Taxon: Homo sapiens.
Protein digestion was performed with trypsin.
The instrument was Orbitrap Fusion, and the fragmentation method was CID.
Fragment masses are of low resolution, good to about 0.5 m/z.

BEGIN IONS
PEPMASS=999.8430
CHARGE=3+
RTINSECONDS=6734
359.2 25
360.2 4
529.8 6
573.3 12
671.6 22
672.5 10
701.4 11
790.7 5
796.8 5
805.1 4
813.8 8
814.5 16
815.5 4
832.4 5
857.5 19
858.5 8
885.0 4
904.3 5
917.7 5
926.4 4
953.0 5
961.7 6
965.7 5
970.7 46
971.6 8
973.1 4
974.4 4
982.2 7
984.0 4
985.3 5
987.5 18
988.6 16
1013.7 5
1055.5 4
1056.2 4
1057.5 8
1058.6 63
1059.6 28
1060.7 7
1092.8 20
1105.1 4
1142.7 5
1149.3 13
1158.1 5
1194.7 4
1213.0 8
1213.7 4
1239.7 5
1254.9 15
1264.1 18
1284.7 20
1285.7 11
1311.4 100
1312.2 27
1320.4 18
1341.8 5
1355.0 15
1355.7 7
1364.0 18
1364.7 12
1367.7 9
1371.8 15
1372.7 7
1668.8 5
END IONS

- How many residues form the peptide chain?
  The peptide has 25 residues.

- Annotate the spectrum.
  359.2  y3
573.3  y5
701.4  y6
814.5  y7
1013.7  y9
1142.7  y10
813.8  y15^2
857.5  y16^2
970.7  y18^2
987.5  b6
1058.6  b7
1284.7  b9
1371.8  b10
885.0  b14^2
1092.8  b18^2
1149.3  b19^2
1213.0  b20^2
1264.1  b21^2
1320.4  b22^2
1364.0  b23^2
805.1  y15-18^2
984.0  b16-18^2
1254.9  b21-18^2
1311.4  b22-18^2
1355.0  b23-18^2
360.2  y3 M+1
815.5  y7 M+1
1059.6  b7 M+1
1285.7  b9 M+1
1372.7  b10 M+1

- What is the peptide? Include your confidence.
  1. [TMTpro]-PVQETQAPESPGENSEQALQTLSPR 99%

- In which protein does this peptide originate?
  Mitochondrial antiviral-signaling protein (MAVS, Q7Z434), residues 143 to 167.

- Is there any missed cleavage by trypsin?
  No site was missed.

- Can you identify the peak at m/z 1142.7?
  The peak at m/z 1142.7 is assigned to y10, which represents the last 10 residues (EQALQTLSPR), charge 1+.